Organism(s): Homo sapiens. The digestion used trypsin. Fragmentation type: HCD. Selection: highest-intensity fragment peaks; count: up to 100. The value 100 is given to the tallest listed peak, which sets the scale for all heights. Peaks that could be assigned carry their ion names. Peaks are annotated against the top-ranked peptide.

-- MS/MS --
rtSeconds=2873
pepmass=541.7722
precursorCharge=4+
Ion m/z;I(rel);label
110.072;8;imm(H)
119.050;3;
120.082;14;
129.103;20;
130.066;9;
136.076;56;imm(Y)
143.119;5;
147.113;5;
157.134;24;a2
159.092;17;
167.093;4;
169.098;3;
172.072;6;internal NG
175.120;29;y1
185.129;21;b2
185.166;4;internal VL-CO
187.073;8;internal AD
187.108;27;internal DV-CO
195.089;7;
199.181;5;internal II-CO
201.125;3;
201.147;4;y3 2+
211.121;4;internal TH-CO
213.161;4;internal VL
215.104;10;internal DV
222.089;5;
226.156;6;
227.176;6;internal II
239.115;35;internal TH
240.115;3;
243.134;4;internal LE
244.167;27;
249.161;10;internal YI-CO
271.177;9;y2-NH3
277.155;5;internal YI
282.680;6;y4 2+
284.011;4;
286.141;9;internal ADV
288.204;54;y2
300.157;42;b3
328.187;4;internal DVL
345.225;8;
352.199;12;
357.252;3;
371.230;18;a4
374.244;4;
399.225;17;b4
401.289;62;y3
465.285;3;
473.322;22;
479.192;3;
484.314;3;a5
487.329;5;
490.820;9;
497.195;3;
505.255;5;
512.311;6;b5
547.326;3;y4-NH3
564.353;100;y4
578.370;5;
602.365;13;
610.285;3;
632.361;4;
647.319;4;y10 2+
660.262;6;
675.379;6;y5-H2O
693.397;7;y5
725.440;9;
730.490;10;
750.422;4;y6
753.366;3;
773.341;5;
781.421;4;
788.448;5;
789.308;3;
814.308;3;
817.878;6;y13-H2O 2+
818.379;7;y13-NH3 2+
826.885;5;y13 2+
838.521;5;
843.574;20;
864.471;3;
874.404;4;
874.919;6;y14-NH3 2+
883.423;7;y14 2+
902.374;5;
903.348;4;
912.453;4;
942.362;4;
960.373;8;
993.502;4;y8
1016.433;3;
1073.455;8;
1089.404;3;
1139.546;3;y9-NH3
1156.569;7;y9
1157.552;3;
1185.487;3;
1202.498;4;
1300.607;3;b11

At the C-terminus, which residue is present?
Arginine (R)

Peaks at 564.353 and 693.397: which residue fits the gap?
The step is 129.044; glutamate (E) has residue mass 129.043 and matches it.

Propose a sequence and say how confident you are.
{"LADVLEETHYENGEYIIR": "almost certain, 99%"}

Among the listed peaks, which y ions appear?
y1, y2, y3, y4, y5, y6, y8, y9, y10, y13 and y14.

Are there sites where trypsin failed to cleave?
Count: 0.